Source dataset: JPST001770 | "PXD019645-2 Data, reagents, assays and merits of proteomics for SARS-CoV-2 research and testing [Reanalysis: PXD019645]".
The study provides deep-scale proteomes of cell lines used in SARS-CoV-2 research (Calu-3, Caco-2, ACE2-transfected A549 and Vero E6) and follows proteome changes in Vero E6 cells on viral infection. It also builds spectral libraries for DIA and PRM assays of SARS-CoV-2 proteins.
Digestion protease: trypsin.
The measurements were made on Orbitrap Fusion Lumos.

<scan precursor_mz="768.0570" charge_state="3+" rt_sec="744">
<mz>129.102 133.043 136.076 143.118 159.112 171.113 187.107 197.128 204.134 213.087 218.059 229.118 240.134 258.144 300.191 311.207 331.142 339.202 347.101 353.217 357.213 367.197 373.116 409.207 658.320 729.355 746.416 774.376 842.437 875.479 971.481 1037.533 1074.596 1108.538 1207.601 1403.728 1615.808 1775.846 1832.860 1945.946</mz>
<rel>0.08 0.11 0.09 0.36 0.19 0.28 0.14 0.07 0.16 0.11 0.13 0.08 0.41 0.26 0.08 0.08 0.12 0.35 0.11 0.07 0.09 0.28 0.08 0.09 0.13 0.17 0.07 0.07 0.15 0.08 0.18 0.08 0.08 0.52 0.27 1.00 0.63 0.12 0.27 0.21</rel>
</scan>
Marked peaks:
204.134  y_2
367.197  y_3
658.320  y_5
729.355  y_6
842.437  y_7
971.481  y_8
1108.538  y_9
1207.601  y_10
1403.728  y_12
1615.808  y_14
1775.846  y_15
1832.860  y_16
1945.946  y_17
171.113  b_2
258.144  b_3
357.213  b_4
129.102  y_1-H2O
187.107  y_2-NH3
240.134  b_3-H2O
339.202  b_4-H2O
143.118  a_2
197.128  internal PV
213.087  internal PD
218.059  internal GC[Carbamidomethyl]
300.191  internal SVL
331.142  internal LGC[Carbamidomethyl]
373.116  internal C[Carbamidomethyl]PD
409.207  internal PDPV
133.043  imm(C(cam))
136.076  imm(Y)
Likeliest peptide: AVSVLGC[Carbamidomethyl]PDPVVHEIAYQYGK
Probability: 0.99
Elemental formula: C104H160N26O31S
Calculated mass: 2301.1464 Da
Error: +1.2 ppm
Matched intensity: 88%
Bond coverage: 15 of 20
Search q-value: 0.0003
Neutral mass: 2301.149 Da